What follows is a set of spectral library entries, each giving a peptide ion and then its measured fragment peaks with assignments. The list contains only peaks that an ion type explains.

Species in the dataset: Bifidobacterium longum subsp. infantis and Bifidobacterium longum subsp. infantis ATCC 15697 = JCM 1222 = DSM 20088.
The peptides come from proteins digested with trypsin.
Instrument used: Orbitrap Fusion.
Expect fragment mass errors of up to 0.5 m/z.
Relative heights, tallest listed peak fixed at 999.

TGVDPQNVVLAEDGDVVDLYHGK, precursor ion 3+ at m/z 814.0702
```
341.2: 30 = y3
373.2: 220 = b4
374.2: 28 = b4 13C
504.3: 37 = y4
617.4: 53 = y5
690.4: 209 = y19^3
709.4: 42 = y13^2
728.6: 222 = y20^3
732.4: 126 = y6
733.4: 49 = y6 13C
765.9: 39 = y14^2
793.4: 43 = b8-H2O
794.4: 54 = b8-NH3
795.5: 31 = b8-NH3 13C
831.5: 164 = y7
832.5: 54 = y7 13C
910.5: 59 = b9
922.0: 34 = y17^2
930.6: 35 = y8
1023.6: 67 = b10
1024.6: 35 = b10 13C
1025.6: 43 = y19-H2O^2
1034.6: 999 = y19^2
1092.1: 642 = y20^2
1102.6: 53 = y10
1103.6: 40 = y10 13C
1119.1: 41 = b21^2
1141.6: 58 = y21^2
1217.6: 51 = y11
1218.7: 38 = y11 13C
1346.7: 33 = y12
1417.7: 27 = y13
1510.7: 31 = b15
```
Est. probability: 0.99

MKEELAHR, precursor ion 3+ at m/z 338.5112
```
175.1: 89 = y1
248.7: 123 = y4^2
260.2: 53 = b2
307.6: 135 = b5-H2O^2 or b5-NH3^2
312.2: 363 = y2
316.2: 72 = b5^2
332.5: 94 = precursor-H2O^3
369.2: 204 = y6-NH3^2 or y6-H2O^2
377.7: 325 = y6^2
383.2: 392 = y3
384.2: 68 = y3 13C
389.2: 32 = b3
420.2: 31 = b7^2
441.8: 999 = y7^2
496.3: 60 = y4
518.3: 74 = b4
625.4: 31 = y5
631.3: 43 = b5
754.4: 48 = y6
```
Est. probability: 0.99